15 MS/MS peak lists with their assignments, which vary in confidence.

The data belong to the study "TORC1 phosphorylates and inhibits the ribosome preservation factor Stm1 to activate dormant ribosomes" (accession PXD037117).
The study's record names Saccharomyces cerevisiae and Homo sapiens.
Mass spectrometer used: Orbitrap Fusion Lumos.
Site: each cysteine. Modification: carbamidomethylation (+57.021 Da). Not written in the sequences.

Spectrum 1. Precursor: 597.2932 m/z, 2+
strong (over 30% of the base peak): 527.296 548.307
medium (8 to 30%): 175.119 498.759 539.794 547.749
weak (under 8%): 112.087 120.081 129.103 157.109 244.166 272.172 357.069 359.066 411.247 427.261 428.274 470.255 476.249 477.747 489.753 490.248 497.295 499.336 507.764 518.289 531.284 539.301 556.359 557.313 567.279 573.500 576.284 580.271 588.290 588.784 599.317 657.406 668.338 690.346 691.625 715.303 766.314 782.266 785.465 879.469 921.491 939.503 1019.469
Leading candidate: no reliable match

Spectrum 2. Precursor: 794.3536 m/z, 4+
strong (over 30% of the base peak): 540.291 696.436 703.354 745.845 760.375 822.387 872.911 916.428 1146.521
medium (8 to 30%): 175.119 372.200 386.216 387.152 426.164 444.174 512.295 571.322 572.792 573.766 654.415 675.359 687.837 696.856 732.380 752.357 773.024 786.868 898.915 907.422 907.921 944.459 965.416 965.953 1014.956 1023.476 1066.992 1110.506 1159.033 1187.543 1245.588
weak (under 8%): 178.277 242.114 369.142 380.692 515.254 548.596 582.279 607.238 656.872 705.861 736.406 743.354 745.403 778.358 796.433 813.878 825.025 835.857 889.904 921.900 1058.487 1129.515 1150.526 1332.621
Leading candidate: RTGGPAYGPSSDVSTAS[Phospho]ETESEKREEPNR [almost certain, 98%]
Assignments:
* 175.119 = y1+
* 386.216 = y3+
* 515.254 = y4+
* 572.792 = y9++
* 687.837 = y11++
* 752.357 = y12++
* 835.857 = y13++
* 921.900 = y15++
* 965.416 = y16++
* 1014.956 = y17++
* 372.200 = b4+
* 540.291 = b6+
* 703.354 = b7+
* 760.375 = b8+
* 380.692 = b8++
* 944.459 = b10+
* 1146.521 = b12+
* 573.766 = b12++
* 1245.588 = b13+
* 1332.621 = b14+
* 786.868 = y13-H3PO4++
* 822.387 = y14-H3PO4++
* 872.911 = y15-H3PO4++
* 916.428 = y16-H3PO4++
* 965.953 = y17-H3PO4++
* 1023.476 = y18-H3PO4++
* 1066.992 = y19-H3PO4++
* 1110.506 = y20-H3PO4++
* 1159.033 = y21-H3PO4++
* 1187.543 = y22-H3PO4++
* 743.354 = b8-NH3+
* 512.295 = a6+
* 675.359 = a7+
* 732.380 = a8+
* 242.114 = int. GPS
* 387.152 = int. PSSD

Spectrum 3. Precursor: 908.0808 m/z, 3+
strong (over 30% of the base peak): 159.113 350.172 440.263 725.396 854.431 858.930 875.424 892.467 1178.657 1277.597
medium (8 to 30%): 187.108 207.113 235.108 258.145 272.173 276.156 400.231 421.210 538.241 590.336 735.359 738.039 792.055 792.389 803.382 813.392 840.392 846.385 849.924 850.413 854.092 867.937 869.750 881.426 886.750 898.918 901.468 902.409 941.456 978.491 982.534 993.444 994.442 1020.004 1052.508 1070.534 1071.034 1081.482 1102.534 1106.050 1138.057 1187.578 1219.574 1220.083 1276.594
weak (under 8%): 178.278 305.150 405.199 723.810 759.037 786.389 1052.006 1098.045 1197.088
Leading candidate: SVYATM[Oxidation]GDHENRS[Phospho]PVKEPVEQPR [almost certain, 99%]
Assignments:
* 272.173 = y2+
* 400.231 = y3+
* 725.396 = y6+
* 854.431 = y7+
* 982.534 = y8+
* 1178.657 = y10+
* 941.456 = y15++
* 187.108 = b2+
* 350.172 = b3+
* 421.210 = b4+
* 892.467 = y15-H3PO4++
* 978.491 = y17-H3PO4++
* 1052.006 = y18-H3PO4++
* 1102.534 = y19-H3PO4++
* 1138.057 = y20-H3PO4++
* 1219.574 = y21-H3PO4++
* 723.810 = b13-H3PO4++
* 159.113 = a2+
* 875.424 = precursor-H3PO4+++
* 886.750 = precursor-CH4SO+++
* 902.409 = precursor-NH3+++
* 207.113 = int. YA-CO
* 235.108 = int. YA
* 258.145 = int. KE
* 1052.508 = y18-H3PO4++ 13C
* 1220.083 = y21-H3PO4++ 13C

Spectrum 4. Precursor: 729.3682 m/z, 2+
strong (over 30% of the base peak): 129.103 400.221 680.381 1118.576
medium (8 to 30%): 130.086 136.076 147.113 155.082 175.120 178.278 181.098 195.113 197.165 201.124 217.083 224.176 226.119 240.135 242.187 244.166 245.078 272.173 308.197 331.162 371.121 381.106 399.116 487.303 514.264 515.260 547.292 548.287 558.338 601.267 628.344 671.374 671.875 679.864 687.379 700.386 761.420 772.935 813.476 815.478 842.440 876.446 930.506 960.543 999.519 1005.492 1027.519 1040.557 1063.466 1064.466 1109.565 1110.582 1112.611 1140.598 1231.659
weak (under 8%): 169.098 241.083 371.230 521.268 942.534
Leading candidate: KLLEDTLFPSS[Phospho]K [about even, 60%] / KLLEDTLFPS[Phospho]SK [about even, 40%]
Localization is not certain.
Assignments under the best match:
* 147.113 = y1+
* 242.187 = b2+
* 700.386 = b6+
* 813.476 = b7+
* 960.543 = b8+
* 129.103 = y1-H2O+
* 130.086 = y1-NH3+
* 400.221 = y4-H3PO4+
* 547.292 = y5-H3PO4+
* 761.420 = y7-H3PO4+
* 876.446 = y8-H3PO4+
* 1005.492 = y9-H3PO4+
* 1118.576 = y10-H3PO4+
* 1231.659 = y11-H3PO4+
* 224.176 = b2-H2O+
* 942.534 = b8-H2O+
* 680.381 = precursor-H3PO4++
* 548.287 = y5-H3PO4+ 13C

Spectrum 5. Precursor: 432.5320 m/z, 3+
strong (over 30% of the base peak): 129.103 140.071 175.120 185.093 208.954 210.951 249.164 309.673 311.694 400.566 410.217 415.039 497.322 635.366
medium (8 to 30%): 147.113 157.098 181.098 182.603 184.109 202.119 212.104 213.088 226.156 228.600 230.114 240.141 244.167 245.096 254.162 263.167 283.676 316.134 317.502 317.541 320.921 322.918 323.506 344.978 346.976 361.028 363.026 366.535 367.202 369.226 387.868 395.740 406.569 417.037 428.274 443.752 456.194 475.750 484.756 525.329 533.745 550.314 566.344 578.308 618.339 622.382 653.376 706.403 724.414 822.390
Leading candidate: QTPM[Oxidation]ASS[Phospho]PRPK [almost certain, 98%]
Assignments:
* 147.113 = y1+
* 244.167 = y2+
* 497.322 = y4+
* 249.164 = y4++
* 822.390 = y7+
* 533.745 = y9++
* 230.114 = b2+
* 129.103 = y1-H2O+
* 226.156 = y2-H2O+
* 566.344 = y5-H3PO4+
* 283.676 = y5-H3PO4++
* 653.376 = y6-H3PO4+
* 724.414 = y7-H3PO4+
* 484.756 = y9-H3PO4++
* 212.104 = b2-H2O+
* 213.088 = b2-NH3+
* 456.194 = b4-H2O+
* 202.119 = a2+

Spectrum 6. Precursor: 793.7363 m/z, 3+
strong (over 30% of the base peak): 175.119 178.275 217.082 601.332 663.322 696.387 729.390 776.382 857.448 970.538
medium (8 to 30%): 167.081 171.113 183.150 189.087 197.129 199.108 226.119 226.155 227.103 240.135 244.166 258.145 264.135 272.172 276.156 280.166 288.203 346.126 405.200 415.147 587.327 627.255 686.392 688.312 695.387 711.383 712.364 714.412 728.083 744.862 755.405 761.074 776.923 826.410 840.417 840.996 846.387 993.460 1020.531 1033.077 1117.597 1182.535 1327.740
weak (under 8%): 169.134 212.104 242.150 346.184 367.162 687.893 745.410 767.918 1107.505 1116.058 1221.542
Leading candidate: SEESVS[Phospho]PKKPLFLQQPSELR [more likely than not, 75%] / SEES[Phospho]VSPKKPLFLQQPSELR [less likely, 25%]
Localization is not certain.
Assignments under the best match:
* 175.119 = y1+
* 288.203 = y2+
* 601.332 = y5+
* 729.390 = y6+
* 857.448 = y7+
* 970.538 = y8+
* 1117.597 = y9+
* 1327.740 = y11+
* 840.996 = y14++
* 217.082 = b2+
* 346.126 = b3+
* 711.383 = y6-H2O+
* 712.364 = y6-NH3+
* 840.417 = y7-NH3+
* 1033.077 = y18-H3PO4++
* 415.147 = b4-H2O+
* 776.923 = b14-H3PO4++
* 189.087 = a2+
* 761.074 = precursor-H3PO4+++
* 226.119 = int. QP
* 226.155 = int. PK
* 242.150 = int. LQ

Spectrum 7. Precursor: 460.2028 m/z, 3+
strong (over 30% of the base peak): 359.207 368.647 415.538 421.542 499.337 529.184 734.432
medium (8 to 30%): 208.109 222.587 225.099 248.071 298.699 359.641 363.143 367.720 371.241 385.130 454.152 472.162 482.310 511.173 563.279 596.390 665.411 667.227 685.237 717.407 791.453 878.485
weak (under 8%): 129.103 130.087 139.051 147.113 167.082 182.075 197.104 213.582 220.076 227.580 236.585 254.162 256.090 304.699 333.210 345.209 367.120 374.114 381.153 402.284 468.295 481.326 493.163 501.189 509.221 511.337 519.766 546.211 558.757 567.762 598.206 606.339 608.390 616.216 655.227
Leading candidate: HSCSGSS[Phospho]PPRVK [almost certain, 99%]
Assignments:
* 147.113 = y1+
* 402.284 = y3+
* 499.337 = y4+
* 596.390 = y5+
* 298.699 = y5++
* 225.099 = b2+
* 385.130 = b3+
* 472.162 = b4+
* 236.585 = b4++
* 529.184 = b5+
* 616.216 = b6+
* 129.103 = y1-H2O+
* 130.087 = y1-NH3+
* 481.326 = y4-H2O+
* 482.310 = y4-NH3+
* 665.411 = y6-H3PO4+
* 333.210 = y6-H3PO4++
* 367.120 = b3-H2O+
* 454.152 = b4-H2O+
* 227.580 = b4-H2O++
* 511.173 = b5-H2O+
* 256.090 = b5-H2O++
* 598.206 = b6-H2O+
* 685.237 = b7-H3PO4+
* 567.762 = b11-H3PO4++
* 197.104 = a2+
* 501.189 = a5+
* 220.076 = int. SC-CO
* 248.071 = int. SC
* 254.162 = int. PR

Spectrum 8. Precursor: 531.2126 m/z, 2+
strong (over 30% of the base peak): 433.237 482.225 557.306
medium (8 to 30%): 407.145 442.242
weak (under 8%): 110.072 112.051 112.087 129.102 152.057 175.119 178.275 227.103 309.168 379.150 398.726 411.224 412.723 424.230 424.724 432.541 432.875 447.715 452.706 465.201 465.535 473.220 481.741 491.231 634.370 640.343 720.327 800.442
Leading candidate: S[Phospho]RT[Phospho]PPTSR [highly likely, 95%]
Assignments:
* 175.119 = y1+
* 557.306 = y5+
* 447.715 = y7++
* 442.242 = y4-H2O+
* 640.343 = y6-H3PO4+
* 720.327 = y6-H2O+
* 398.726 = y7-H3PO4++
* 407.145 = b3-H3PO4+
* 482.225 = precursor-H3PO4++
* 112.087 = immonium R-NH3

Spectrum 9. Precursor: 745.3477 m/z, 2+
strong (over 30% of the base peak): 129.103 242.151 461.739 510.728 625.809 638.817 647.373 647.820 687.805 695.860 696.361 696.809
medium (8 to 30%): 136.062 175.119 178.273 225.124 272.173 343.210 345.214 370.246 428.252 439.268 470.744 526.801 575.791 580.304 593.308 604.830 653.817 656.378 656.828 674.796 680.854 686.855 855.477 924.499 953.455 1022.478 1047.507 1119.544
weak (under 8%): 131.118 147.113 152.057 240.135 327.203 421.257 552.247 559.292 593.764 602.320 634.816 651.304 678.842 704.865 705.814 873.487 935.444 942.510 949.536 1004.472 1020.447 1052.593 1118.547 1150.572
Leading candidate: LQKS[Phospho]PAKMT[Phospho]PTK [almost certain, 98%]
Assignments:
* 147.113 = y1+
* 345.214 = y3+
* 953.455 = y8+
* 242.151 = b2+
* 370.246 = b3+
* 129.103 = y1-H2O+
* 327.203 = y3-H2O+
* 428.252 = y4-H3PO4+
* 559.292 = y5-H3PO4+
* 855.477 = y8-H3PO4+
* 935.444 = y8-H2O+
* 1022.478 = y9-H3PO4+
* 1150.572 = y10-H3PO4+
* 575.791 = y10-H3PO4++
* 225.124 = b2-NH3+
* 439.268 = b4-H3PO4+
* 1047.507 = b9-H3PO4+
* 696.361 = precursor-H3PO4++

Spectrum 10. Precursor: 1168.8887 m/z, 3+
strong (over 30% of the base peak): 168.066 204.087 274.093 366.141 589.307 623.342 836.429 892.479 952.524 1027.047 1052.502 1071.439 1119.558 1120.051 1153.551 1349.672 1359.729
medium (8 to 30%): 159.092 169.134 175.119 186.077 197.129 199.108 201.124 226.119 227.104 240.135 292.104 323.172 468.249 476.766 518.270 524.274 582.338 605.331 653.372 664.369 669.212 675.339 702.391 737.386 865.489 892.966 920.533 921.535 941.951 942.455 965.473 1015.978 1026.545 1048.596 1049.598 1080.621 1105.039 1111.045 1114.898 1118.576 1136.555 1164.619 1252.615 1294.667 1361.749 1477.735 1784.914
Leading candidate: unknown

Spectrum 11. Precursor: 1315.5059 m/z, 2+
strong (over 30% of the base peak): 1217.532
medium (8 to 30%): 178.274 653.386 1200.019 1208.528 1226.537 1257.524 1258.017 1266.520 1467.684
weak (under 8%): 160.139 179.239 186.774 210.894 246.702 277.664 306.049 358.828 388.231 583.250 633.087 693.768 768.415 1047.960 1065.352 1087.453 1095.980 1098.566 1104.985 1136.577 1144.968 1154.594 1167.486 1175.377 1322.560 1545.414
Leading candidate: no reliable match

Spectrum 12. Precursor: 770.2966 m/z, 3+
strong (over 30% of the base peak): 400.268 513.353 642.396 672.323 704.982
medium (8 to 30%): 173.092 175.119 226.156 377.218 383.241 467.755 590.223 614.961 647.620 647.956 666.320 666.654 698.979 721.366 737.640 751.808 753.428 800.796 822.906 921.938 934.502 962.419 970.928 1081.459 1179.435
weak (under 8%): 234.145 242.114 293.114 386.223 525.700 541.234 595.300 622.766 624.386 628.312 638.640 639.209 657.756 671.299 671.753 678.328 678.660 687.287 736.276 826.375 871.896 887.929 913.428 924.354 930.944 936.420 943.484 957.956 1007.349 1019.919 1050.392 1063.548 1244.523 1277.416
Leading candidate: TAS[Phospho]ETRS[Phospho]EGS[Phospho]EYEEIPKR [more likely than not, 80%] / TAS[Phospho]ET[Phospho]RSEGS[Phospho]EYEEIPKR [less likely, 15%]
Localization is not certain.
Assignments under the best match:
* 175.119 = y1+
* 400.268 = y3+
* 513.353 = y4+
* 642.396 = y5+
* 386.223 = y6++
* 934.502 = y7+
* 467.755 = y7++
* 1063.548 = y8+
* 173.092 = b2+
* 383.241 = y3-NH3+
* 624.386 = y5-H2O+
* 753.428 = y6-H2O+
* 377.218 = y6-H2O++
* 595.300 = y10-H3PO4++
* 871.896 = y14-H3PO4++
* 936.420 = y15-H3PO4++
* 1019.919 = y16-H3PO4++
* 242.114 = b3-H3PO4+
* 628.312 = b6-H3PO4+
* 924.354 = b8-H3PO4+
* 1277.416 = b11-H3PO4+
* 639.209 = b11-H3PO4++
* 737.640 = precursor-H3PO4+++
* 226.156 = int. PK
* 293.114 = int. EY

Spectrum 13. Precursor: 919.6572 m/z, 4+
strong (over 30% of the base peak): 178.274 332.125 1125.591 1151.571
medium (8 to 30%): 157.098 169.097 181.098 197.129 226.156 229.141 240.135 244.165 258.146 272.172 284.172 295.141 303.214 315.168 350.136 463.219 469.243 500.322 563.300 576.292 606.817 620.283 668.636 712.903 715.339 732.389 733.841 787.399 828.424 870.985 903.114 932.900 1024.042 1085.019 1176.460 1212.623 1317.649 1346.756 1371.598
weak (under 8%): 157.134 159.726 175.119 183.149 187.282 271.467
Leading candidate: no confident match

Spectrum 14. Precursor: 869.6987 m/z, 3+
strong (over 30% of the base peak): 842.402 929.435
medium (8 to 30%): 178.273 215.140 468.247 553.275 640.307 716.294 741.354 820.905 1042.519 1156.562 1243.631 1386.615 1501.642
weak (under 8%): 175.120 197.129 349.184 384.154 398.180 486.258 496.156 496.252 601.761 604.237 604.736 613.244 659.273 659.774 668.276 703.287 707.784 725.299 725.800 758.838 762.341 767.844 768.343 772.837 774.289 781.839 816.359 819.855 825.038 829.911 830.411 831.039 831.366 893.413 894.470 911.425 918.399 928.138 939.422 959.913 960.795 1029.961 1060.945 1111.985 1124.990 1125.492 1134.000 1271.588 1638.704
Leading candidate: EIKDSTS[Phospho]QHDDDNISTTSGFSSR [more likely than not, 75%] / EIKDS[Phospho]TSQHDDDNISTTSGFSSR [less likely, 20%] / EIKDST[Phospho]SQHDDDNISTTSGFSSR [less likely, 5%]
Localization is not certain.
Assignments under the best match:
* 175.120 = y1+
* 349.184 = y3+
* 496.252 = y4+
* 553.275 = y5+
* 640.307 = y6+
* 741.354 = y7+
* 842.402 = y8+
* 929.435 = y9+
* 1042.519 = y10+
* 1156.562 = y11+
* 1271.588 = y12+
* 1386.615 = y13+
* 1501.642 = y14+
* 1638.704 = y15+
* 819.855 = y15++
* 486.258 = b4+
* 911.425 = y9-H2O+
* 918.399 = y17-H3PO4++
* 1134.000 = y21-H3PO4++
* 468.247 = b4-H2O+
* 774.289 = b13-H2O++
* 215.140 = a2+

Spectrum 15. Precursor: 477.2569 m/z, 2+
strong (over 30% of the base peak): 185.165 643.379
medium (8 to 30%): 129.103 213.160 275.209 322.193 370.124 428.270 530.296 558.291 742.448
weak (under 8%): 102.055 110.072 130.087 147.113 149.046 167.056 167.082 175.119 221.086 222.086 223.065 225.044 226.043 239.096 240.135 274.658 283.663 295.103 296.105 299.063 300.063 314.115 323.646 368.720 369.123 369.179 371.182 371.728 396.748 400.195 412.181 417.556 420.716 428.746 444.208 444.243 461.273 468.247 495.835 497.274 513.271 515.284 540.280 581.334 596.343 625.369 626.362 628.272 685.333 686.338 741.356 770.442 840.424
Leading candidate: LVLS[Phospho]GEKK [almost certain, 99%]
Assignments:
* 147.113 = y1+
* 275.209 = y2+
* 461.273 = y4+
* 628.272 = y5+
* 741.356 = y6+
* 371.182 = y6++
* 840.424 = y7+
* 420.716 = y7++
* 213.160 = b2+
* 129.103 = y1-H2O+
* 130.087 = y1-NH3+
* 444.243 = y4-NH3+
* 530.296 = y5-H3PO4+
* 643.379 = y6-H3PO4+
* 322.193 = y6-H3PO4++
* 742.448 = y7-H3PO4+
* 371.728 = y7-H3PO4++
* 581.334 = b6-H3PO4+
* 185.165 = a2+
* 428.270 = precursor-H3PO4++
* 102.055 = immonium E